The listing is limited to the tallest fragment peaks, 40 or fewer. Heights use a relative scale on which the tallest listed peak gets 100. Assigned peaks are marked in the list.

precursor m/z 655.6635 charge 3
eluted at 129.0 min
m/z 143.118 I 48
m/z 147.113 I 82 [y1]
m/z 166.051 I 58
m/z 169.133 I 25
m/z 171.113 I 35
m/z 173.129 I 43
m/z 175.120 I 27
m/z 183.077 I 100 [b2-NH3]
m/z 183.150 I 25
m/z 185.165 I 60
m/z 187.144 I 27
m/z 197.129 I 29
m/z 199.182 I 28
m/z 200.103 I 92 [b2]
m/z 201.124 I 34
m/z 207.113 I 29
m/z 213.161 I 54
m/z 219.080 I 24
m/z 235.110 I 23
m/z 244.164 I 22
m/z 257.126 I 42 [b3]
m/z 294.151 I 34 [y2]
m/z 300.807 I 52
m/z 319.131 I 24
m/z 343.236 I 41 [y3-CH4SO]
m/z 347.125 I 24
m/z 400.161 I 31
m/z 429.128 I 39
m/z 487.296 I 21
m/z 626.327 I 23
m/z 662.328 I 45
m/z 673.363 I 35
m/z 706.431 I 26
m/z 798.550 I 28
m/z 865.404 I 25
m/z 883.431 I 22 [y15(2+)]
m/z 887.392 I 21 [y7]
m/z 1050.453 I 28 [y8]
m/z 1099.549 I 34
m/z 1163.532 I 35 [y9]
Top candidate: AQGLVSFVIYSQDQIM[Oxidation]K + a sodium ion in place of a proton (+21.982 Da) (site open) (confidence 40%)

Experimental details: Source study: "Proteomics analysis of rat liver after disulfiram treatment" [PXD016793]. The specimen is from Rattus norvegicus. Liver homogenized in sodium deoxycholate buffer, reduced/alkylated (TCEP, chloroacetamide), trypsin digested, SDB-RPS StageTip cleanup; nanoLC C18 120 min gradient, Q Exactive HF-X DDA top20 HCD positive mode; MaxQuant LFQ. Experimental condition: strain: Sprague-Dawley; material: liver; treatment: disulfiram; dose: 100 mg/kg body weight; medium: standard diet; time: 12 weeks. The proteins underwent trypsin digestion. Fragmentation by HCD.